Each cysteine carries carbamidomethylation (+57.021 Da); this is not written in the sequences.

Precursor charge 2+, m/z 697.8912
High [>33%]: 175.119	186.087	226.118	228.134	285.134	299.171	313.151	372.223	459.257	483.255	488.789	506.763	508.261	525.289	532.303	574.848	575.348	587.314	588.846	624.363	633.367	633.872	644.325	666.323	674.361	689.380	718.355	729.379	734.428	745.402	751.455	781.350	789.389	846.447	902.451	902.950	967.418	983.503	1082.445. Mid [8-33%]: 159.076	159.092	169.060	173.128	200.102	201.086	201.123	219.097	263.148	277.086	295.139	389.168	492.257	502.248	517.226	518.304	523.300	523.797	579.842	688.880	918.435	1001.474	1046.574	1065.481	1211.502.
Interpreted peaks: 219.10 is y_2+ +AE; 644.33 is y_6+; 525.29 is b_4+; 751.46 is b_6+ +LL; 488.79 is b_8++ +PQ; 532.30 is b_9++ +S; 588.85 is b_10++ +L; 624.36 is b_11++ +A; 201.09 is y_2-H2O+; 508.26 is b_4-NH3+; 734.43 is b_6-NH3+; 1046.57 is b_9-NH3+; 523.30 is b_9-H2O++; 579.84 is b_10-H2O++; 688.88 is prec-H2O++; 689.38 is prec-NH3++; 295.14 is internal-PQS-H2O; 313.15 is internal-PQS
Candidate peptides:
1. RRPDLLPQSLAE, probability 65%
2. RRPDLLPQSIAE, probability 35%
Leucine and isoleucine cannot be told apart here.

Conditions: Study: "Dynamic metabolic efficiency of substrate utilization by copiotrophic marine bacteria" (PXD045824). Organisms in this study: Alteromonas macleodii and Ruegeria pomeroyi DSS-3. Sample details: strain: DSS-3; material: cells; medium: acetate. Enzyme used for proteolysis: trypsin. The measurements were made on Orbitrap Fusion.